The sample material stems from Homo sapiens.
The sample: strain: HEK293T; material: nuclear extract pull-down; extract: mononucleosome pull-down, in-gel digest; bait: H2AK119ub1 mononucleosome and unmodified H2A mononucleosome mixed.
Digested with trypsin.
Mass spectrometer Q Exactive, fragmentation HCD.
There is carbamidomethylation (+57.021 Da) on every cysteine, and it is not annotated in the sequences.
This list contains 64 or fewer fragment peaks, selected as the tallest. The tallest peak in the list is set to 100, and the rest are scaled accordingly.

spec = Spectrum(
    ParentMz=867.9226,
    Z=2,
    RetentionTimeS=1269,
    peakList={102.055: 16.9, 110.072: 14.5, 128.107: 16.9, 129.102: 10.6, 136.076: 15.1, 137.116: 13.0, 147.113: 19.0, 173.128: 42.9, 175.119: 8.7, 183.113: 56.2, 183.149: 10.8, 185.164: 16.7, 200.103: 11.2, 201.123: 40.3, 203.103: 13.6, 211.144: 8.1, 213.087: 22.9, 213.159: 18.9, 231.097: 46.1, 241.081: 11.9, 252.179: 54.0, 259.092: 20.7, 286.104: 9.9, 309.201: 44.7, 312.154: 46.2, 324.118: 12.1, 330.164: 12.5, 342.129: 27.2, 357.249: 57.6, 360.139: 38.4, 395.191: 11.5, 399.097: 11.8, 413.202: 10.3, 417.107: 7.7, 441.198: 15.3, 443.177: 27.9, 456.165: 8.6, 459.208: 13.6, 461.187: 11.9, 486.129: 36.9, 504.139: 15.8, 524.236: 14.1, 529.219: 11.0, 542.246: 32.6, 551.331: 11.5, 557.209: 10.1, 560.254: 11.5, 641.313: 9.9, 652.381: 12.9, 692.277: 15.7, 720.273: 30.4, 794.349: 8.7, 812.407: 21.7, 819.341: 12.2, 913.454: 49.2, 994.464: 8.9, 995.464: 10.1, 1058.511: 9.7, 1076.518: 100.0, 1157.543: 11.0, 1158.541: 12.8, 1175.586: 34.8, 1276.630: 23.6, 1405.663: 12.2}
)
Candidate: VTEETVYTCTGHPLK - 99%
Modifications: only the fixed ones; Elemental formula: C75H119N19O26S; Share of listed intensity explained: 66%; Backbone bonds with an ion: 11 of 14; Source protein: Replication factor C subunit 5 (RFC5, P40937); Species: Homo sapiens; Order not fixed by the main ion series: V1-T2, G11-H12, P13-L14
Peak annotations: 102.055 -> imm(E) | 110.072 -> imm(H) | 129.102 -> y1-H2O | 136.076 -> imm(Y) | 147.113 -> y1 | 173.128 -> a2 | 183.113 -> b2-H2O | 183.149 -> internal PL-CO | 201.123 -> b2 | 203.103 -> internal TE-CO | 211.144 -> internal PL | 213.087 -> internal TE-H2O | 231.097 -> internal TE | 241.081 -> internal EE-H2O | 259.092 -> internal EE | 312.154 -> b3-H2O | 330.164 -> b3 | 342.129 -> internal TEE-H2O | 357.249 -> y3 | 360.139 -> internal TEE | 441.198 -> b4-H2O | 456.165 -> internal CTGH | 459.208 -> b4 | 461.187 -> internal TEET | 542.246 -> b5-H2O | 551.331 -> y5 | 560.254 -> b5 | 641.313 -> b6-H2O | 652.381 -> y6 | 812.407 -> y7 | 913.454 -> y8 | 1058.511 -> y9-H2O | 1076.518 -> y9 | 1175.586 -> y10 | 1276.630 -> y11 | 1405.663 -> y12